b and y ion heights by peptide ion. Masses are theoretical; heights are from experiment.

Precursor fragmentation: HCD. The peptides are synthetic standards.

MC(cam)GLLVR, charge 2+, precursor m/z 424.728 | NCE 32
175.119 18 y1
250.681 1 y4^2
274.187 7 y2
292.078 8 b2
349.100 4 b3
359.207 6 y6^2
387.271 19 y3
500.355 11 y4
557.377 100 y5
717.408 79 y6

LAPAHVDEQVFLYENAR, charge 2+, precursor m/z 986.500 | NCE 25
175.119 2 y1
185.128 1 b2
246.156 1 y2
282.181 2 b3
353.218 2 b4
360.199 3 y3
489.242 4 y4
490.277 8 b5
589.346 12 b6
652.305 7 y5
704.373 4 b7
765.389 4 y6
810.394 17 y13^2
833.415 3 b8
845.913 1 y14^2
894.439 100 y15^2
912.457 9 y7
929.958 8 y16^2
961.474 3 b9
1011.526 4 y8
1060.542 4 b10
1139.584 4 y9
1207.611 2 b11
1268.627 5 y10
1320.695 2 b12
1383.654 15 y11
1482.722 9 y12
1483.758 8 b13
1612.801 1 b14
1619.781 3 y13
1690.818 1 y14
1726.844 1 b15
1787.871 1 y15

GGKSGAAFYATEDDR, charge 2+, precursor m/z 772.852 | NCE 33
175.119 87 y1
243.145 26 b3
290.146 77 y2
330.177 31 b4
387.199 5 b5
405.173 15 y3
458.236 28 b6
529.273 26 b7
635.263 16 y5
676.341 15 b8
706.300 36 y6
715.831 14 y13^2
869.364 66 y7
1016.432 78 y8
1087.469 79 y9
1158.506 24 y10
1215.528 66 y11
1302.560 100 y12

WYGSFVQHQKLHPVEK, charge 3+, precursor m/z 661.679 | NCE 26
147.113 4 y1
350.150 9 b2
472.277 10 y4
558.320 1 y9^2
609.336 3 y5
622.349 1 y10^2
671.883 3 y11^2
745.417 5 y12^2
788.933 8 y13^2
817.444 100 y14^2
898.976 30 y15^2
918.963 4 b15^2

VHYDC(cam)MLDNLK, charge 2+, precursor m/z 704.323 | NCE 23
147.113 5 y1
237.135 72 b2
260.197 2 y2
374.240 9 y3
400.198 15 b3
489.267 4 y4
515.225 6 b4
602.351 1 y5
631.271 2 b10^2
654.789 74 y10^2
733.391 2 y6
806.296 3 b6
893.422 8 y7
919.380 5 b7
1008.449 21 y8
1034.407 6 b8
1148.450 5 b9
1171.512 100 y9
1261.534 6 b10